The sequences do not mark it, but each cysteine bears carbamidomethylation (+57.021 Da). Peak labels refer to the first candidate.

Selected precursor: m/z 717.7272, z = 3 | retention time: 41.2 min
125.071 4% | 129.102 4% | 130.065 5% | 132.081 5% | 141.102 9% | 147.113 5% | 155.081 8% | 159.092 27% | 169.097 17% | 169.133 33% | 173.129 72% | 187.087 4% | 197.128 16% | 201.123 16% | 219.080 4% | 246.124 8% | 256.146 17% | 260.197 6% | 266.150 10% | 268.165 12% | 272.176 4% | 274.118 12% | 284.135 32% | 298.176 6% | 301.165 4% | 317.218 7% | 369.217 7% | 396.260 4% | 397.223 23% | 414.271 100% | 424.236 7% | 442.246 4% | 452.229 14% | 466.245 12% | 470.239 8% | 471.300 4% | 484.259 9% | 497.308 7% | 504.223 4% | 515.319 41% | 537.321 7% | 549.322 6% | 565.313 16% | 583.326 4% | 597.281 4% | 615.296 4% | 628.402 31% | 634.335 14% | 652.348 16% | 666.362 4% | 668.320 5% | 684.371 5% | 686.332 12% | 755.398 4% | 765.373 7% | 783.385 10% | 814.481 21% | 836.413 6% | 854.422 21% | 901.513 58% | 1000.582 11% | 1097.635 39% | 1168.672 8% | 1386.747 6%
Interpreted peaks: 147.11: y1 +K | 260.20: y2 +L | 317.22: y3 +G | 414.27: y4 +P | 515.32: y5 +T | 628.40: y6 +I | 814.48: y7 +W | 901.51: y8 +S | 1000.58: y9 +V | 1097.64: y10 +P | 549.32: y10++ | 1168.67: y11 +A | 1386.75: y13 +SM | 201.12: b2 +SL | 298.18: b3 +P | 369.22: b4 +A | 652.35: b6 +PW | 129.10: y1-H2O | 396.26: y4-H2O | 497.31: y5-H2O | 634.34: b6-H2O | 173.13: a2 | 141.10: internal PA-CO | 155.08: internal PG | 169.10: internal PA | 169.13: internal PV-CO | 197.13: internal PV | 219.08: internal SM | 246.12: internal SW-CO | 266.15: internal PAP | 268.17: internal APV | 274.12: internal SW | 397.22: internal PWL | 452.23: internal PAPW | 470.24: internal PVSW | 565.31: internal PAPWL | 583.33: internal PVSWI | 615.30: internal PWLSM | 684.37: internal PVSWIT | 686.33: internal PWLSMA | 159.09: imm(W)
Proposed peptides:
* SLPAPWLSMAPVSWITPGLK (confidence 0.99)
Mods: none; Elemental formula: C103H159N23O25S; Theoretical neutral mass: 2150.1598 Da; Backbone bonds with an ion: 16 of 19; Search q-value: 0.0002; Protein's organism: Homo sapiens; Measured neutral mass: 2150.160 Da

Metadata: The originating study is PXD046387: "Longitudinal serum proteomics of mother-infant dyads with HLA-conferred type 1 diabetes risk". Sampled organism(s): Homo sapiens. The sample: material: serum; clinical group: HLA-conferred type 1 diabetes risk. enzyme=trypsin. How were the spectra acquired? On Q Exactive HF, using HCD.